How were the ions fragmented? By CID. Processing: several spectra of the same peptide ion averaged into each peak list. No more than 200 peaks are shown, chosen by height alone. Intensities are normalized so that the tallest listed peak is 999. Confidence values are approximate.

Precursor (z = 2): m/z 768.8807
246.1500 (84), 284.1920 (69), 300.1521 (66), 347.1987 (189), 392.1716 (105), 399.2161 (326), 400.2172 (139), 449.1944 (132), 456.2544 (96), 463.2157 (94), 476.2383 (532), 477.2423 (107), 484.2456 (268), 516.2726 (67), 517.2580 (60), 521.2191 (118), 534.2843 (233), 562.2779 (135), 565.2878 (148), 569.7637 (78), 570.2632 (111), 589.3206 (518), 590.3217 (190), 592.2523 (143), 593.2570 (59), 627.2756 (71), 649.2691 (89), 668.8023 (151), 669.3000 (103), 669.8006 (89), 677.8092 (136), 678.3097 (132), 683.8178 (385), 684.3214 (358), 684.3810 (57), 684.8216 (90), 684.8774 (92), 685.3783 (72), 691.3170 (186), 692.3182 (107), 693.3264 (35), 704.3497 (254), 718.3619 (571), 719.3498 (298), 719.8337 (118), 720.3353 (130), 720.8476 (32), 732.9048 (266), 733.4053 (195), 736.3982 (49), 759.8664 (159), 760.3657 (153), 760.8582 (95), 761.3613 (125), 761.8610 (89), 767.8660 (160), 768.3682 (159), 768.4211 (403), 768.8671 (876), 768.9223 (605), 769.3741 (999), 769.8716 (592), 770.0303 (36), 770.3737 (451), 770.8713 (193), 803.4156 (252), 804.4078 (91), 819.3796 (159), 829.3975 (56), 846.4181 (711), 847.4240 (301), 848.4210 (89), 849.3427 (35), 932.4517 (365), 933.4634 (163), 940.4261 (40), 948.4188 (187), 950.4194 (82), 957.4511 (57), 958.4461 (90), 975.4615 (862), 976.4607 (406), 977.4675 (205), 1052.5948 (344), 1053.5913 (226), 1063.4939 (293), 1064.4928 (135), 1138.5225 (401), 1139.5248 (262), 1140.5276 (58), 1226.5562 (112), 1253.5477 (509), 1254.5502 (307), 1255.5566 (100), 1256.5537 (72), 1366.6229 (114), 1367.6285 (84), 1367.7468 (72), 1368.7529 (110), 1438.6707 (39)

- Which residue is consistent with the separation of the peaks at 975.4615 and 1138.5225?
  Measured gap 163.0610 versus residue mass 163.0633: a match to tyrosine (Y).

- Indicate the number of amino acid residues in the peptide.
  13 residues in total.

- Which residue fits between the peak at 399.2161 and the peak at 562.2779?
  Observed difference: 163.0618. Matching residue: tyrosine (Y). Residue mass: 163.0633.

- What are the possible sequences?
  VALDYEQELETAR
Reliability: 0.99
Close rivals: none found

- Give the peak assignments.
  769.3741: parent^2+ 13C, 768.8671: parent^2+, 975.4615: y8, 846.4181: y7, 769.8716: parent^2+ 13C2, 718.3619: y6, 476.2383: y4, 589.3206: y5, 1253.5477: y10, 770.3737: parent^2+ 13C3, 976.4607: y8 13C, 1138.5225: y9, 683.8178: y11^2+, 684.3214: y11^2+ 13C, 399.2161: b4, 1254.5502: y10 13C, 847.4240: y7 13C, 1139.5248: y9 13C, 534.2843: a5, 977.4675: y8 13C2, 590.3217: y5 13C, 347.1987: y3, 948.4188: b8, 691.3170: b6, 819.3796: b7, 759.8664: parent-H2O^2+, 760.3657: parent-H2O^2+ 13C, 400.2172: b4 13C, 562.2779: b5, 761.3613: parent-H2O^2+ 13C3, 521.2191: internal LDYE, 1366.6229: y11, 692.3182: b6 13C, 477.2423: y4 13C, 392.1716: internal LDY, 1255.5566: y10 13C2, 760.8582: parent-H2O^2+ 13C2, 463.2157: internal ALDY, 684.8216: y11^2+ 13C2, 848.4210: y7 13C2, 1367.6285: y11 13C, 246.1500: y2, 569.7637: y9^2+, 1256.5537: y10 13C3, 627.2756: y10^2+, 284.1920: b3, 300.1521: internal ALD, 1140.5276: y9 13C2, 957.4511: y8-H2O, 829.3975: y7-NH3, 693.3264: b6 13C2

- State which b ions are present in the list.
  b3, b4, b5, b6, b7 and b8.